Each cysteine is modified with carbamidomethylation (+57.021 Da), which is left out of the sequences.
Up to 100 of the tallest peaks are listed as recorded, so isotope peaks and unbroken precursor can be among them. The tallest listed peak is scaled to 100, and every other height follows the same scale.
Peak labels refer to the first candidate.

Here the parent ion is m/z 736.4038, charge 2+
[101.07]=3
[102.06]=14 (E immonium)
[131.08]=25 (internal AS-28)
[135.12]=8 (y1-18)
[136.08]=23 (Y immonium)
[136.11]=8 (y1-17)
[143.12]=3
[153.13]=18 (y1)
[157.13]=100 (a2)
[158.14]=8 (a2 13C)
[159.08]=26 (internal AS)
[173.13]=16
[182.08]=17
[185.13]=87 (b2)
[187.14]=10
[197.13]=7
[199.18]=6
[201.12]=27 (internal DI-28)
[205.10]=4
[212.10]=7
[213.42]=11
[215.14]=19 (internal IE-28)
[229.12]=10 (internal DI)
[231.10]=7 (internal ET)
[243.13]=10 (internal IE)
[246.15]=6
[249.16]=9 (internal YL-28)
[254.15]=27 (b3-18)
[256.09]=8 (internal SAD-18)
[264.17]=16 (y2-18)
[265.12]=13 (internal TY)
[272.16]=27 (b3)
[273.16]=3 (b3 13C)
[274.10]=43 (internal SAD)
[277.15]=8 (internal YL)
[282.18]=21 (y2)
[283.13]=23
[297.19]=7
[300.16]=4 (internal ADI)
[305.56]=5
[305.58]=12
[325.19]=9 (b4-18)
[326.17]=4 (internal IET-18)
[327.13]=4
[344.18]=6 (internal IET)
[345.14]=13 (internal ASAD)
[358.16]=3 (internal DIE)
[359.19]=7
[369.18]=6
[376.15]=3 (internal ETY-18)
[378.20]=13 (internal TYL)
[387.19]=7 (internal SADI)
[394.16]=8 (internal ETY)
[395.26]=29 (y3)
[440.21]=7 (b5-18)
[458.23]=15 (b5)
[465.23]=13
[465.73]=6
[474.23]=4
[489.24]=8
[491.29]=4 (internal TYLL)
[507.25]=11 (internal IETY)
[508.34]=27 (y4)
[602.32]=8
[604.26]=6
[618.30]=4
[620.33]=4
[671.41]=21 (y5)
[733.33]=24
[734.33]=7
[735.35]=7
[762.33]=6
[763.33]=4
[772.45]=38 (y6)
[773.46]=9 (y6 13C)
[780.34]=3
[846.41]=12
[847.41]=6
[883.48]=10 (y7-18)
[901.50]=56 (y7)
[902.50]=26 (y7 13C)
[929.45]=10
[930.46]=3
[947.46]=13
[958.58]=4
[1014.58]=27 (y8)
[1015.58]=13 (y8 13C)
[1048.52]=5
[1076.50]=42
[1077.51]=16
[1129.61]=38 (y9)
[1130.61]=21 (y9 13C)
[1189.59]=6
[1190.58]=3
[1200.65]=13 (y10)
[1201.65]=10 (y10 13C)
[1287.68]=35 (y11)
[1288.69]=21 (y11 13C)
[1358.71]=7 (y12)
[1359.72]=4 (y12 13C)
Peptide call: LASADIETYLLEK(+6) (99%)
PTMs: a heavy SILAC label on K13 | Calculated monoisotopic mass: 1470.7913 Da | Share of listed intensity explained: 74% | Bonds covered: 12 of 12 | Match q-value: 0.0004 | Observed mass: 1470.793 Da | Order not shown by the fragments: none

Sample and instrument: The sample was obtained from Mus musculus. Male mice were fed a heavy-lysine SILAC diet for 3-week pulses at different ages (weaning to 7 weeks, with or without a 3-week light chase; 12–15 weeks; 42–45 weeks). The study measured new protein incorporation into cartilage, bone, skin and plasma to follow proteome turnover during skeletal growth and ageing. The sample: treatment: pulsed SILAC heavy lysine diet. The sample was digested using trypsin. Precursors were fragmented using HCD.